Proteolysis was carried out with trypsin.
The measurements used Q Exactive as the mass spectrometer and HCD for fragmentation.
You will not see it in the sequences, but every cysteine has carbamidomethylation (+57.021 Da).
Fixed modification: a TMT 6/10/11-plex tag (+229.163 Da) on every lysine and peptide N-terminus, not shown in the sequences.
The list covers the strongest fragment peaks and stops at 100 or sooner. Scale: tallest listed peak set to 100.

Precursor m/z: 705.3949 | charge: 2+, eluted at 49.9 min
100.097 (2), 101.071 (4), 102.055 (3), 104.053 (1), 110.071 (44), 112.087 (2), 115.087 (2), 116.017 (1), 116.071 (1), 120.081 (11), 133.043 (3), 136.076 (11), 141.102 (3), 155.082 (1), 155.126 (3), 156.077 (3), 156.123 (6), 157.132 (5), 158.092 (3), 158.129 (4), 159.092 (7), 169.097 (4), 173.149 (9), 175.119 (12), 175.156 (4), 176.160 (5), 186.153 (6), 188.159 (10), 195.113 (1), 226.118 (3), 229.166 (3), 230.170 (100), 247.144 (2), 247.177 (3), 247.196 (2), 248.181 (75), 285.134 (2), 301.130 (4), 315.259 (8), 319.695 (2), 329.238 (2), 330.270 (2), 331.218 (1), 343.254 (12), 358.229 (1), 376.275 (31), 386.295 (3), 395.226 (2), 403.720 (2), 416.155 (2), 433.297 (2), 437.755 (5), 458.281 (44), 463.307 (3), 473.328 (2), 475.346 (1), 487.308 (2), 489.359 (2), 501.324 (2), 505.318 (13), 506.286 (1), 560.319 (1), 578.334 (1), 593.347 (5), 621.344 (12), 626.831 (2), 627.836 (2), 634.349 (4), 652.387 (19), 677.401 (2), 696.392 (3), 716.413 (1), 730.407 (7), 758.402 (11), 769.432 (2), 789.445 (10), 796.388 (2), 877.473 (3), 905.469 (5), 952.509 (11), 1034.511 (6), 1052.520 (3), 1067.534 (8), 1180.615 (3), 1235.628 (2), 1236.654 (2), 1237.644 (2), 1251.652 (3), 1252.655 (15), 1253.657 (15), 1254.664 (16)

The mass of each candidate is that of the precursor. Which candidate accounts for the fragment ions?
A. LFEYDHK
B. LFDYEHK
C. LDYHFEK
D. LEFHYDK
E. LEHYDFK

LDYHFEK, listed as C.

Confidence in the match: secure
Peak annotations:
y1: 376.275
y2: 505.318
y3: 652.387
y4: 789.445
y4++: 395.226
y5: 952.509
y6: 1067.534
b1: 343.254
b2: 458.281
b3: 621.344
b4: 758.402
b5: 905.469
b6: 1034.511
y2-H2O: 487.308
a1: 315.259
a3: 593.347
a4: 730.407
a5: 877.473
precursor-H2O++: 696.392
internal-DYH: 416.155
imm. E: 102.055
imm. H: 110.071
imm. F: 120.081
imm. Y: 136.076
cleaved tag: 230.170